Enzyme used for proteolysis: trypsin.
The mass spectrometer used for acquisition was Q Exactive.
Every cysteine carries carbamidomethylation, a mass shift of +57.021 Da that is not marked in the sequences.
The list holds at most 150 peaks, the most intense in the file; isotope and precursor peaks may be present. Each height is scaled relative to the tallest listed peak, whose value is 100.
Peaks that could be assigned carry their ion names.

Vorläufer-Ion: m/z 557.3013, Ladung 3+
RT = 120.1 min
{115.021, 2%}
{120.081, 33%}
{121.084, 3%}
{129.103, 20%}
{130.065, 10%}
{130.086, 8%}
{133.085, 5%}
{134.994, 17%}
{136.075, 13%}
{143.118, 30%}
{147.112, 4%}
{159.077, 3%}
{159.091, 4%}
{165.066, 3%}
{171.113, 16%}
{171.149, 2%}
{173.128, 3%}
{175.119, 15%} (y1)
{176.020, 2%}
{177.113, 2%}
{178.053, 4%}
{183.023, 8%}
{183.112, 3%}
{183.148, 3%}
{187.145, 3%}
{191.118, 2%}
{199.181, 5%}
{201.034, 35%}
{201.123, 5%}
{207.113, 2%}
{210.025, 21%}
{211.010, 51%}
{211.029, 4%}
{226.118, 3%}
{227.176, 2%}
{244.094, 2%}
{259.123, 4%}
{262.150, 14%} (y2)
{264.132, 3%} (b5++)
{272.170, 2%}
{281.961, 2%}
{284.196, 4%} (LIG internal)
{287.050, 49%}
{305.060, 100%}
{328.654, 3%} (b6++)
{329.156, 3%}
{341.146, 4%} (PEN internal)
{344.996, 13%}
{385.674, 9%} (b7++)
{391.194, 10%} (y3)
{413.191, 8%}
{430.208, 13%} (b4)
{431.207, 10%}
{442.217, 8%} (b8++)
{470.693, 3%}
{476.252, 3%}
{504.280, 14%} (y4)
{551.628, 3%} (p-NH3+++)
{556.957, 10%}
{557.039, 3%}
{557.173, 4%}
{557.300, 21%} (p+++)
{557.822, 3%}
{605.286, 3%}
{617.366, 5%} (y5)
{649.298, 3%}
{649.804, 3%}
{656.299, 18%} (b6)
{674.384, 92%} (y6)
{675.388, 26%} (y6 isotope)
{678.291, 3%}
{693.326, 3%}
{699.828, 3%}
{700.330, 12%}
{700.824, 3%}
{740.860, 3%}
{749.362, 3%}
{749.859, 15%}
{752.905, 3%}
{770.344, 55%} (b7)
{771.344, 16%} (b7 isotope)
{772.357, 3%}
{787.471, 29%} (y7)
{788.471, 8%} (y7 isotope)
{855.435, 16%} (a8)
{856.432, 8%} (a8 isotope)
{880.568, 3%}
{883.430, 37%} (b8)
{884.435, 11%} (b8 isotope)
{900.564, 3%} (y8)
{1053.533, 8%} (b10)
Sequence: RGDTPENLIGLLESR
Estimated confidence: 0.99
Theoretical neutral mass: 1668.8795 Da | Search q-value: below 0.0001 | Residues the ladder does not order: R1-T4